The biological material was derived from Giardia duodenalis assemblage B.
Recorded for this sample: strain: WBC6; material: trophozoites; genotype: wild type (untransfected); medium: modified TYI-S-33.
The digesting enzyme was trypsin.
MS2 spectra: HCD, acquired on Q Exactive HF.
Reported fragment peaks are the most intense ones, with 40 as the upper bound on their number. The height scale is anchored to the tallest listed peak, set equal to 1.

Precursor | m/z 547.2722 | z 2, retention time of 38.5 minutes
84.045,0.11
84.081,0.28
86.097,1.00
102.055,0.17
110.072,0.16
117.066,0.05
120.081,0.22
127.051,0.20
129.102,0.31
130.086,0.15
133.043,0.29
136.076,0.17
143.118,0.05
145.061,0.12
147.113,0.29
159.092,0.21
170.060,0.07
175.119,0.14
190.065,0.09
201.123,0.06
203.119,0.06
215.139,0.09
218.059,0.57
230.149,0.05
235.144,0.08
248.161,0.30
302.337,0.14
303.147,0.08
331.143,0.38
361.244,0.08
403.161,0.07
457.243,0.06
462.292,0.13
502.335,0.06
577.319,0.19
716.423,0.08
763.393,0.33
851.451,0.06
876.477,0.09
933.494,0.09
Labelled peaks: [(84.081, "Imm-K-NH3"), (86.097, "Imm-L/I"), (129.102, "y1-H2O"), (130.086, "y1-NH3"), (133.043, "a1"), (147.113, "y1"), (159.092, "Imm-W"), (190.065, "a2"), (215.139, "int TI"), (218.059, "b2"), (230.149, "y2-H2O"), (248.161, "y2"), (303.147, "a3"), (331.143, "b3"), (361.244, "y3"), (403.161, "int WDT"), (462.292, "y4"), (577.319, "y5"), (763.393, "y6"), (876.477, "y7")]
Candidate: C[+57.0215]GLWDTITK 99%
Modified residues: carbamidomethylation on C1; Chemical formula: C48H76N12O15S; Theoretical neutral mass: 1092.5274 Da; Precursor mass error: +2.3 ppm; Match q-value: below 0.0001; Species: Giardia duodenalis